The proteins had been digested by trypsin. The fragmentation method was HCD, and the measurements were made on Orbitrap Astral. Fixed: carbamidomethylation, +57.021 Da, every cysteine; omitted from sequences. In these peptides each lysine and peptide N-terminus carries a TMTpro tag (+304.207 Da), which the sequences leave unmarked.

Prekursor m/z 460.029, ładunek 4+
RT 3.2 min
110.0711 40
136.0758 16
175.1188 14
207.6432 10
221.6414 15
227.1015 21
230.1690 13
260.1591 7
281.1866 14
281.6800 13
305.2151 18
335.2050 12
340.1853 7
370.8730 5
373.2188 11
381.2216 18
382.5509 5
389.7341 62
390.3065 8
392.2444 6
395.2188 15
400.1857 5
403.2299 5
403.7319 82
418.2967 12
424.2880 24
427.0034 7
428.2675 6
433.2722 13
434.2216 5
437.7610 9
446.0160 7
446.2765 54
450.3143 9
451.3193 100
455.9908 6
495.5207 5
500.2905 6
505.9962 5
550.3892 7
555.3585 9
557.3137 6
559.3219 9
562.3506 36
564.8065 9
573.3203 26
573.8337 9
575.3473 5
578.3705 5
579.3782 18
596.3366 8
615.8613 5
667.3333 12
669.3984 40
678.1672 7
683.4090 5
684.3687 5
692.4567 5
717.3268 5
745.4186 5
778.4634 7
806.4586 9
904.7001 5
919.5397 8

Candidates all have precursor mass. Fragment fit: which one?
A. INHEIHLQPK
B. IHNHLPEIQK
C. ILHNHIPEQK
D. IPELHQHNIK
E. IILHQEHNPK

B = IHNHLPEIQK.

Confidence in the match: 0.99
Peak annotations:
  451.32 y1
  579.38 y2
  692.46 y3
  418.30 b1
  555.36 b2
  669.40 b3
  335.21 b3^2
  806.46 b4
  403.73 b4^2
  919.54 b5
  573.32 b7^2
  382.55 b7^3
  562.35 y2-NH3
  281.68 y2-NH3^2
  395.22 b4-NH3^2
  500.29 b6-NH3^2
  564.81 b7-NH3^2
  390.31 a1
  778.46 a4
  227.10 int PE
  340.19 int LPE
  110.07 imm H
  305.22 whole tag